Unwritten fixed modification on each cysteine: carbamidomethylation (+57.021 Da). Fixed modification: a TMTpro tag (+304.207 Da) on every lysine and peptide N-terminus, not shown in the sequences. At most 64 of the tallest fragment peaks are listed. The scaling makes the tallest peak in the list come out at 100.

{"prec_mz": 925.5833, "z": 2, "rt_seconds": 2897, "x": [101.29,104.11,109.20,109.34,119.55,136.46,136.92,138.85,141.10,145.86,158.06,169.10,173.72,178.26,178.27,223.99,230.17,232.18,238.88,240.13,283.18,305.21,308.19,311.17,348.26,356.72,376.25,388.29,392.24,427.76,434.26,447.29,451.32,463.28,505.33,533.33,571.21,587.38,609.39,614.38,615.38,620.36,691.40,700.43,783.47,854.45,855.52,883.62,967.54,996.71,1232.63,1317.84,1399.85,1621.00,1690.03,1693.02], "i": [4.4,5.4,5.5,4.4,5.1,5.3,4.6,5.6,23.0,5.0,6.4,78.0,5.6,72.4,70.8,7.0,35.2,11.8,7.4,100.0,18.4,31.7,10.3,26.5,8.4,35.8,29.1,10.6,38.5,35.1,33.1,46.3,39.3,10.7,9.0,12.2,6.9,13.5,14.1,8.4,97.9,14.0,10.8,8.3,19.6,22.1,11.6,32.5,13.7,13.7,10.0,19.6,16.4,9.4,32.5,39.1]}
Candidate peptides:
  EVSAYIKK - secure
Chemical formula: C67[13C]21H147N13[15N]6O22 | Theoretical neutral mass: 1849.1495 Da | Precursor error: +1.4 ppm | Matched intensity: 22% | Bonds covered: 7 of 7 | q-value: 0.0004 | Order not fixed by the main ion series: none
Annotation: y1+ = 451.32; b1+ = 434.26; y2+ = 883.62; whole tag = 305.21; b5+ = 854.45; y6+ = 1317.84; b7+ = 1399.85; b3+ = 620.36; y3+ = 996.71; b6+ = 967.54; b2+ = 533.33; b4+ = 691.40; a2+ = 505.33; b7++ = 700.43

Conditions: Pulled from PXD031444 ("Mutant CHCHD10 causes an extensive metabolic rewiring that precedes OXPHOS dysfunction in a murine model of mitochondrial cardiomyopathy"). The biological source of the sample is Mus musculus. The sample: material: heart. Protein digestion was performed with trypsin. Acquisition: HCD on Orbitrap Fusion Lumos.